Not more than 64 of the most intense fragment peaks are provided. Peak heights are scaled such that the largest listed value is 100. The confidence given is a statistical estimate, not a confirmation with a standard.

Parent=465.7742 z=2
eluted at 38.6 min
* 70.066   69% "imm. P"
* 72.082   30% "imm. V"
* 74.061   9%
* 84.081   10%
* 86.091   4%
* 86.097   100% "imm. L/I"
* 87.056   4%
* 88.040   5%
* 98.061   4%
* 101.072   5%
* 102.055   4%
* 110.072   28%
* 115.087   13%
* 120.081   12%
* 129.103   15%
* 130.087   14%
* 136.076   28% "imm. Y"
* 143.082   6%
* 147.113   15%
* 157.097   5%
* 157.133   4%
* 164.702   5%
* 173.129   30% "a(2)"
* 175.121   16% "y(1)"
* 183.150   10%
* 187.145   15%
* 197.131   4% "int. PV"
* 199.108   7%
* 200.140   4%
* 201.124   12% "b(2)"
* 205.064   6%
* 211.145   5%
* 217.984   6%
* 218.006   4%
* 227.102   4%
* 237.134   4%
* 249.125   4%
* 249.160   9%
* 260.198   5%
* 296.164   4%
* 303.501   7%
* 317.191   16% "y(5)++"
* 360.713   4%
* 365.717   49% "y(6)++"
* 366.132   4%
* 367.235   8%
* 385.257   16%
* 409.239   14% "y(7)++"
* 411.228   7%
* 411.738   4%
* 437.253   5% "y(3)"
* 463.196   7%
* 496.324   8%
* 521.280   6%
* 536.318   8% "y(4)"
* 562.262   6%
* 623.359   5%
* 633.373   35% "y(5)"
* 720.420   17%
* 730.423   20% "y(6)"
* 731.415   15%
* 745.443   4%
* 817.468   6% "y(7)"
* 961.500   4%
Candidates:
#1 LSPPVYVR (confidence 0.99)
Chemical formula: C44H71N11O11; Calculated monoisotopic mass: 929.5335 Da; Precursor error: +0.4 ppm; Backbone bonds with an ion: 6 of 7; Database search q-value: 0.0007; Source protein: Ubiquitin carboxyl-terminal hydrolase 7 (Usp7, Q9VYQ8); Location: 119-126; Protein's organism: Drosophila melanogaster; Measured neutral mass: 929.534 Da; Residues the ladder does not order: Y6-V7

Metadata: This sample is of Drosophila melanogaster origin. Sample conditions: material: cultured cells; medium: Schneider's Drosophila medium; time: 48 h. Cleavage enzyme: trypsin. The spectra come from Q Exactive HF, and fragmentation was by HCD.